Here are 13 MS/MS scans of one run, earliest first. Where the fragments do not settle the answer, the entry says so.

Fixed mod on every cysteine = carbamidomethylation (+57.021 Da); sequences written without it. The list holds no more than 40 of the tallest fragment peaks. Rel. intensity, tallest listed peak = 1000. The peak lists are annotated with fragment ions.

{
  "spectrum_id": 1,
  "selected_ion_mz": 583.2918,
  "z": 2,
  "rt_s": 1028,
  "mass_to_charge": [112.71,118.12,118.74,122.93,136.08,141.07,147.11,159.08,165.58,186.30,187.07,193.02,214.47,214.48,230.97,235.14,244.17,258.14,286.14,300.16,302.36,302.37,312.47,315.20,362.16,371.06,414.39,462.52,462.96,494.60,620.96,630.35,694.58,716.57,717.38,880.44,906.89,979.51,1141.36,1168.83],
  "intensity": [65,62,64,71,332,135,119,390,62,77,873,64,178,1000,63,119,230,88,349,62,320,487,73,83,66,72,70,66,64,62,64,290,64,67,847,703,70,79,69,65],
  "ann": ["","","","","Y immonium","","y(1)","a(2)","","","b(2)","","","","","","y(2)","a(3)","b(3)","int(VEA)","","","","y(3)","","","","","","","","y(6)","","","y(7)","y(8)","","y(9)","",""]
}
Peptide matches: {"GEVYSSVEAPK": "99%"}
Formula: C51H80N12O19
Bonds covered: 7 of 10
Residues the ladder does not order: G1-E2, S6-E8

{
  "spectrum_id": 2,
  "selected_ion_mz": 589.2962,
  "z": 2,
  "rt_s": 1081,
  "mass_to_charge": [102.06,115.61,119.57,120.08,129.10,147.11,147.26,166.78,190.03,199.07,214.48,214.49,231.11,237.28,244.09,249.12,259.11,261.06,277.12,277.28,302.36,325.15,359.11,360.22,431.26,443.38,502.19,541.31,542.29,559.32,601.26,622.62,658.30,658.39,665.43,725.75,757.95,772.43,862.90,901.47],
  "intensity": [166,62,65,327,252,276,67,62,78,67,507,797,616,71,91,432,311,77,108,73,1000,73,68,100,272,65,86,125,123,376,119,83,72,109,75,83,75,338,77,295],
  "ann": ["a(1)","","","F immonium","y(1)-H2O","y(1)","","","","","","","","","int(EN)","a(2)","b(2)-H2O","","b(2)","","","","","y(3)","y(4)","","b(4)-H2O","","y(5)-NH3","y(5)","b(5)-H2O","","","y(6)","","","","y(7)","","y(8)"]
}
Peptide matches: {"EFENVQANVK": "99%"}
Formula: C51H80N14O18
Bonds covered: 7 of 9
Residues the ladder does not order: E1-F2, N8-V9

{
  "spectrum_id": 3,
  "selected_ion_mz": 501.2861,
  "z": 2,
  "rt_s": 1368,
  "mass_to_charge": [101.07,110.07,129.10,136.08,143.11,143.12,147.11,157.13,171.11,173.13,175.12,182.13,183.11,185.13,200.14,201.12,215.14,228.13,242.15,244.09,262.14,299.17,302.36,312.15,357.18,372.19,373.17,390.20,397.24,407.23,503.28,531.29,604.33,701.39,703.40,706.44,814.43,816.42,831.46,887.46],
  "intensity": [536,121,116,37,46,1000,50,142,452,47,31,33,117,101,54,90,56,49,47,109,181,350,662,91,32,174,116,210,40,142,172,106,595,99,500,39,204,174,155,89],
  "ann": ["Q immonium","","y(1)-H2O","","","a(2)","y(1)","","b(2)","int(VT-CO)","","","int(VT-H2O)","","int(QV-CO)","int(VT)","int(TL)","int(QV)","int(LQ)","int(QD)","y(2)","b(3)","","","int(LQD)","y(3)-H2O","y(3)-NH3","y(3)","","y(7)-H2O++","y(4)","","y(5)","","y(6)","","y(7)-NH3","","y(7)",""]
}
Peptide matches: {"GLQVTLQDK": "99%"}
Formula: C43H76N12O15
Bonds covered: 7 of 8
Residues the ladder does not order: G1-L2

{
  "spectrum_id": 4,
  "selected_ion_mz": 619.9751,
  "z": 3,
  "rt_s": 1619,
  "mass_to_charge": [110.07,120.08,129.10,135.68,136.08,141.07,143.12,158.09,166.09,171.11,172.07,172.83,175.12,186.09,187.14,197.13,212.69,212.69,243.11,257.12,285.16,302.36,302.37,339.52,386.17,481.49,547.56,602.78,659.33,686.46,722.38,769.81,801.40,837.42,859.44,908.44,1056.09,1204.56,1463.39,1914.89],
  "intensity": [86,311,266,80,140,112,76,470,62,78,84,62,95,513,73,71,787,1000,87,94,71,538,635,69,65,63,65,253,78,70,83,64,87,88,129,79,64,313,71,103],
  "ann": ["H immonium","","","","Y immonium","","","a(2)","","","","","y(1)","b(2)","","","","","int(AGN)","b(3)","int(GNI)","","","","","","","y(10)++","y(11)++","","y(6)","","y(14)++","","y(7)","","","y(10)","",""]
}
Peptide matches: {"NAAGNIITDEHAEIAYR": "60%", "NAAGNLITDEHAEIAYR": "30%"}
Leucine and isoleucine cannot be told apart here.

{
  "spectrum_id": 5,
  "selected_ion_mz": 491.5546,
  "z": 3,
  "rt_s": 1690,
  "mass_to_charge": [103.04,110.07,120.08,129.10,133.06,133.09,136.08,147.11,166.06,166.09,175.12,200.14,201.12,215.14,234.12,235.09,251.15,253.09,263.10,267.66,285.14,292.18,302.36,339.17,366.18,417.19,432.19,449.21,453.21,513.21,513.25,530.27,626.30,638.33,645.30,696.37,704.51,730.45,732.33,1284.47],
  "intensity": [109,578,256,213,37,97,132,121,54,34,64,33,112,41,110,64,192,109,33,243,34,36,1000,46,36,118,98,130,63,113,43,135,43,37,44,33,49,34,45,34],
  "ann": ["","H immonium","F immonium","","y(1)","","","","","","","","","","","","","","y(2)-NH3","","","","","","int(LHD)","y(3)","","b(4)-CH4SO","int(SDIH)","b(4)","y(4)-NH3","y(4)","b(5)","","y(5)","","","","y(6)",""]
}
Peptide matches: {"M(ox)LHDIDSDIHFN": "99%"}
Formula: C63H93N17O22S
Bonds covered: 7 of 11
Residues the ladder does not order: M1-D4, H10-F11

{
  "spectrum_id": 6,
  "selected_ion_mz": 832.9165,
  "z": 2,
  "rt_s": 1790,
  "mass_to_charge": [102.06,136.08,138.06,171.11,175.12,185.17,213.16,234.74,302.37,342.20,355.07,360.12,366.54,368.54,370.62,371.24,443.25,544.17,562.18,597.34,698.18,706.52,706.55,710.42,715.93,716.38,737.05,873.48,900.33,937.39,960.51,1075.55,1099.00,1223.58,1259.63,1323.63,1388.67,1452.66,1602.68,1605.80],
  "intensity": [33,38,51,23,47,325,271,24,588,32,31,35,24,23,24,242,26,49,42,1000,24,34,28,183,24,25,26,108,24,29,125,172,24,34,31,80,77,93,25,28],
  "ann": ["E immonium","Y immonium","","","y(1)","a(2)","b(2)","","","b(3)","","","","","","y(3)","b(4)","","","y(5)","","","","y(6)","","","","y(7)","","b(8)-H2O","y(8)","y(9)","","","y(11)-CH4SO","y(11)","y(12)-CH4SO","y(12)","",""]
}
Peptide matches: {"LVETM(ox)DSYIPEPVR": "99%"}
Formula: C73H117N17O25S
Bonds covered: 10 of 13
Residues the ladder does not order: L1-V2, P10-E11, P12-V13

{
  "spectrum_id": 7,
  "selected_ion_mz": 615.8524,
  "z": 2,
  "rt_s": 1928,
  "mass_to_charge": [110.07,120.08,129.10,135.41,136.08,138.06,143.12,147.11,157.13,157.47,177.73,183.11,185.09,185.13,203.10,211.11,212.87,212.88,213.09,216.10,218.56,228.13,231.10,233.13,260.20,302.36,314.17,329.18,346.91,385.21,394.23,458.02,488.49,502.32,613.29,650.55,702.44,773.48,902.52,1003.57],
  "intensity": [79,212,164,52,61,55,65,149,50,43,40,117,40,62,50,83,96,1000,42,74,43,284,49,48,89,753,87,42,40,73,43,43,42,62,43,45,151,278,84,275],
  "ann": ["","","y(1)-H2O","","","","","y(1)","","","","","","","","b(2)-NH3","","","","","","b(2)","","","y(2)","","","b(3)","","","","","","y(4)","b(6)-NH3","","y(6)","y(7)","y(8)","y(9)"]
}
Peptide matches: {"LNTEATVELLK": "99%"}
Formula: C54H95N13O19
Bonds covered: 7 of 10
Residues the ladder does not order: L1-N2, T6-V7, E8-L9

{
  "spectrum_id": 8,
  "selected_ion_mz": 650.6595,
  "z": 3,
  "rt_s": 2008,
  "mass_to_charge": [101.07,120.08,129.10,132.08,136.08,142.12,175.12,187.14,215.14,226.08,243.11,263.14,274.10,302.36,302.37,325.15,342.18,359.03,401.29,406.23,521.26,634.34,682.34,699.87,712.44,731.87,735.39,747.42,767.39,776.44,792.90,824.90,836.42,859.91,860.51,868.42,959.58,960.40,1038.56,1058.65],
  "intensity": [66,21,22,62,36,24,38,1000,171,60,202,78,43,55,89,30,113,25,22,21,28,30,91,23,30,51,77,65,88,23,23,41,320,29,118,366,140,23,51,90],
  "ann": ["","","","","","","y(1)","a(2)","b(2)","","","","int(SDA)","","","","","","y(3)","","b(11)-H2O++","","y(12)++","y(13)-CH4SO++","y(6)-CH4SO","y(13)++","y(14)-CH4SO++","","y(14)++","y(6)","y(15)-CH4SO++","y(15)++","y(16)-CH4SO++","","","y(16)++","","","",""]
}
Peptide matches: {"TISDAVSGGRDDVM(ox)EILR": "90%"}
Formula: C79H136N24O31S
Bonds covered: 8 of 17
Residues the ladder does not order: T1-I2, S7-D12, V13-E15
Probably mixed in: NQVVIIIDTTGK/2 at m/z 650.88, with 243.11: b(2), 342.18: b(3), 406.23: y(4), 634.34: y(6), 747.42: y(7), 860.51: y(8), 959.58: y(9), 1058.65: y(10)

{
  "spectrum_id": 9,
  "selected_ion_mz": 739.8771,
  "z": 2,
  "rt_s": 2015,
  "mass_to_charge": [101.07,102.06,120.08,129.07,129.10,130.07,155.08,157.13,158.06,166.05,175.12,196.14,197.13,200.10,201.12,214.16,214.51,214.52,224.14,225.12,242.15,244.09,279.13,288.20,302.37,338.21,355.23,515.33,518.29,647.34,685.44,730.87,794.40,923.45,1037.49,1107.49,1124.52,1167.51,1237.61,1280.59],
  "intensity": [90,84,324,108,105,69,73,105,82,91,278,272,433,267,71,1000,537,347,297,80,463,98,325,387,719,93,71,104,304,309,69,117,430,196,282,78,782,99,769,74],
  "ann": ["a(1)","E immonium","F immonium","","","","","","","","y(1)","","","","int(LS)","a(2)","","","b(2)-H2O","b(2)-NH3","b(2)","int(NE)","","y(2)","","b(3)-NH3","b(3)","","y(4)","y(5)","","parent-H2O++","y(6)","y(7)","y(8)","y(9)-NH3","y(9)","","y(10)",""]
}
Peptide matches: {"QILSNEFETEIR": "99%"}
Formula: C64H103N17O23
Bonds covered: 9 of 11
Residues the ladder does not order: Q1-I2, T9-E10

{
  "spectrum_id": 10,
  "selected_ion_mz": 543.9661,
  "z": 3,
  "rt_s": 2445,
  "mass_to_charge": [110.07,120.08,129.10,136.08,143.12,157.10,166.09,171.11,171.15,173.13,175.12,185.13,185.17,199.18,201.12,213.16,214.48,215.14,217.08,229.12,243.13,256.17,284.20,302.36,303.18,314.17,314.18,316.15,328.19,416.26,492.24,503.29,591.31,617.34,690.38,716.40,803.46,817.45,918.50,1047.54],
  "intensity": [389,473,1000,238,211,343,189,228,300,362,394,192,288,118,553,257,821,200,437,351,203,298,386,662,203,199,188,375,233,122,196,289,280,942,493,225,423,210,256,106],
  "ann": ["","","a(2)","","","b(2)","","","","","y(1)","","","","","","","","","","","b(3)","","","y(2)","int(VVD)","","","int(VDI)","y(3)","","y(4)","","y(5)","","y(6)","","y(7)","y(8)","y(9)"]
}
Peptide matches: {"GVVVDIETTVNSIQR": "99%"}
Formula: C69H120N20O25
Bonds covered: 11 of 14
Residues the ladder does not order: G1-V2, V4-I6

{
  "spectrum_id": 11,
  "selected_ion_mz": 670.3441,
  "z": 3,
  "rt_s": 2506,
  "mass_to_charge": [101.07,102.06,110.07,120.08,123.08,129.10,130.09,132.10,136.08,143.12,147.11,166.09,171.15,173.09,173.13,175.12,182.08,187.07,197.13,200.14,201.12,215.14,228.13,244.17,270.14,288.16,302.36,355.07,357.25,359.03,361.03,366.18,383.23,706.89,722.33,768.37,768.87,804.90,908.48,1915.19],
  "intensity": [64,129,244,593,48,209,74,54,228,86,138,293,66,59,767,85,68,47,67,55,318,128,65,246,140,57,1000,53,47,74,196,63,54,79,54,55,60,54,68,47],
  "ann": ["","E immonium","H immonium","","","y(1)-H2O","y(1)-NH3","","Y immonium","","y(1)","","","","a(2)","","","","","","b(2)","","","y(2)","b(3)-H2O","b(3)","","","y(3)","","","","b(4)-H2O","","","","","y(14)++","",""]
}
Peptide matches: {"SISLSLGYSHSIEYDLPK": "90%"}
Formula: C91H141N21O30
Bonds covered: 6 of 17
Residues the ladder does not order: S1-I2, S5-D15

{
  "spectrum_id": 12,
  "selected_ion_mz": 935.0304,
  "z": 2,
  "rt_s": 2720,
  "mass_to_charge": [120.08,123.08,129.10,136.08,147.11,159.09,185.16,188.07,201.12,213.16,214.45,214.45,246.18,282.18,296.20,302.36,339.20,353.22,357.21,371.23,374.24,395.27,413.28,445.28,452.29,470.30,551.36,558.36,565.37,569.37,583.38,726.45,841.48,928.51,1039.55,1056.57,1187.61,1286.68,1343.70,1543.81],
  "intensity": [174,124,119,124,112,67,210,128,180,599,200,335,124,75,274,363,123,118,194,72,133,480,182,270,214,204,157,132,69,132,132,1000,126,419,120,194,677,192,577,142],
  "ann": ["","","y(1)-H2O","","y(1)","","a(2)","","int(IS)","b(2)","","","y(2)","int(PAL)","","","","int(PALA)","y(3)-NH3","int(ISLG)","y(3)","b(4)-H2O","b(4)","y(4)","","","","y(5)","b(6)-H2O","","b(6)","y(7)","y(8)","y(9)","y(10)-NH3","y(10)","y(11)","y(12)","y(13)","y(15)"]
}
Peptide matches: {"LVISLGVMQSDPALAQVK": "99%"}
Formula: C83H145N21O25S
Bonds covered: 15 of 17
Residues the ladder does not order: L1-V2, P12-A13

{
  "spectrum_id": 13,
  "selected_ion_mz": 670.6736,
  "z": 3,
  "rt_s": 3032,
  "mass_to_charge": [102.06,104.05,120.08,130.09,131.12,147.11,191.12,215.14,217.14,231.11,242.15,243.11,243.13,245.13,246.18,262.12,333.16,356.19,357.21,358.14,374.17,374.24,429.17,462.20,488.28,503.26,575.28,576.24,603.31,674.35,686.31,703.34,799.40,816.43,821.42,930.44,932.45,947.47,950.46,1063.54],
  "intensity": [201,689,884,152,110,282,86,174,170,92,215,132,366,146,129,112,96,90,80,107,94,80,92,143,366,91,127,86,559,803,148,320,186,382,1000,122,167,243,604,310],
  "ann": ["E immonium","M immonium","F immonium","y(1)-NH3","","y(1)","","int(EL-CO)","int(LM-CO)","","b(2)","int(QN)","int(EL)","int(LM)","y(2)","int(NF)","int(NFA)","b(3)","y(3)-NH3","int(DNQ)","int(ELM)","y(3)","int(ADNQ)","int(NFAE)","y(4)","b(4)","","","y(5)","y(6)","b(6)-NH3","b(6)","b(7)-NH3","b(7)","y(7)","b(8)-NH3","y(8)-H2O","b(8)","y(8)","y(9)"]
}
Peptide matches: {"LQNFAELMLEFADNQVK": "99%"}
Formula: C90H140N22O28S
Bonds covered: 14 of 16
Residues the ladder does not order: L1-Q2, A5-E6

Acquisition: Sample species: Legionella pneumophila. enzyme=trypsin. Which instrument and fragmentation? Q Exactive and HCD.